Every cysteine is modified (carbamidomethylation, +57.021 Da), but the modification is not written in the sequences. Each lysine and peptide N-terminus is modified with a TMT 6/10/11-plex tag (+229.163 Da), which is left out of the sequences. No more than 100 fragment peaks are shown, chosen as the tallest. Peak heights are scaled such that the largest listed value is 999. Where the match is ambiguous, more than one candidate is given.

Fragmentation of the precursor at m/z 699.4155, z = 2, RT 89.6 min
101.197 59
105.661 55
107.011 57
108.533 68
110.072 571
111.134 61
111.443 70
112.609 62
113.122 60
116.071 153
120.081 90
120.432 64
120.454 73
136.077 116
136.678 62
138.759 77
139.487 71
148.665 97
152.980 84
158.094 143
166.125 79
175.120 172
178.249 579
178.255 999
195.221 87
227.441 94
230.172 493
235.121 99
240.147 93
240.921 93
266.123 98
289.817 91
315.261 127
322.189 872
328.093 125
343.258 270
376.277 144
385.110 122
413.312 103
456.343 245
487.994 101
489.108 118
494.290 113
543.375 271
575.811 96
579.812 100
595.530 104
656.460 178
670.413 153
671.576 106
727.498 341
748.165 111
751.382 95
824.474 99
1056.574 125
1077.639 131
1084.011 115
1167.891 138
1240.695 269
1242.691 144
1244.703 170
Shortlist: {"LISIAHPDFR": "probable, 85%", "LISLAHPDFR": "unlikely, 10%"}
These differ only by I and L, which have the same mass.
PTMs: only the fixed ones
Matched intensity: 37%
Bond coverage: 7 of 9
Precursor neutral mass: 1396.816 Da
Marked peaks for the first candidate: y_2+ 322.189, immonium H 110.072, whole tag 230.172, b_5+ 727.498, b_3+ 543.375, b_1+ 343.258, b_2+ 456.343, b_4+ 656.460, y_1+ 175.120, y_1-NH3+ 158.094, a_1+ 315.261, immonium F 120.081

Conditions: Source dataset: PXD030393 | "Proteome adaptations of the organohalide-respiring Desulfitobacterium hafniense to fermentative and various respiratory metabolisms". This one is from Desulfitobacterium hafniense DCB-2. Experimental condition: strain: DCB-2; material: cells; extract: OFF-Gel peptide fraction; fraction: 09. The protease here was trypsin. The instrument was Orbitrap Fusion Lumos, and the fragmentation method was HCD.